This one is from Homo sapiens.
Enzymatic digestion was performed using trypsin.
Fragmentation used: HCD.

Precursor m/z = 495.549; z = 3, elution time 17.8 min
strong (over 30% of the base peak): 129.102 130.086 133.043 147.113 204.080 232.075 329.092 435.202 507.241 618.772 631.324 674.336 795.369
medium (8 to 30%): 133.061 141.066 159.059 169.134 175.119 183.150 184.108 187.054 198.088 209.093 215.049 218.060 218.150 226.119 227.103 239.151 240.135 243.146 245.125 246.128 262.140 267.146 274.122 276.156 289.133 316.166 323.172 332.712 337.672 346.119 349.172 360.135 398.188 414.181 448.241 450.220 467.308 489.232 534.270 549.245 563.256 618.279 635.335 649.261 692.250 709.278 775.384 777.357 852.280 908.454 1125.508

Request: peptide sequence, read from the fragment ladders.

For the precursor at m/z 495.549 in charge state 3+, the neutral mass is 1483.625 Da.

y ions: C-terminus first, starting mass water plus a proton (19.018):
y1 147.113: +128.095 = K
y2 262.140: +115.027 = D
y3 349.172: +87.032 = S
y4 450.220: +101.048 = T
y5 507.241: +57.021 = G
y6 635.335: +128.094 = K
y7 795.369: +160.034 = C(+57.02)
y8 908.454: +113.085 = L/I
y10 1125.508: +217.054 = tentatively C(+57.02) + G, order unknown
Subtract the last y ion from the whole peptide (MH+): 359.12 = residues left unassigned

For the b series, read from the N-terminus and start from a proton (1.007):
b2 232.075: +231.068 = tentatively A + C(+57.02), order unknown
b3 360.135: +128.060 = Q

The steps fix [gap 231.068]Q[gap 217.054]LC(cam)KGTSDK, where a mass stands for residues that they leave open. Read L as L or I.

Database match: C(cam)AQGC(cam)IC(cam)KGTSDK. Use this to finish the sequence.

Gap 231.068 -> C(cam)A (231.068)
Gap 217.054 -> GC(cam) (217.052)
Total: 1483.622 Da calculated, 1483.625 Da from the precursor.

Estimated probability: 99%
Peaks accounted for:
129.102 → y1-H2O+
130.086 → y1-NH3+
133.043 → a1+
147.113 → y1+
204.080 → a2+
218.060 → int. GC(cam)
232.075 → b2+
246.128 → int. C(cam)I-CO
262.140 → y2+
274.122 → int. C(cam)I
289.133 → int. C(cam)K
346.119 → int. QGC(cam)
349.172 → y3+
360.135 → b3+
398.188 → y7++
450.220 → y4+
489.232 → y5-H2O+
507.241 → y5+
563.256 → y10++
618.279 → y11-H2O++
618.772 → y11-NH3++
635.335 → y6+
777.357 → y7-H2O+
795.369 → y7+
908.454 → y8+
1125.508 → y10+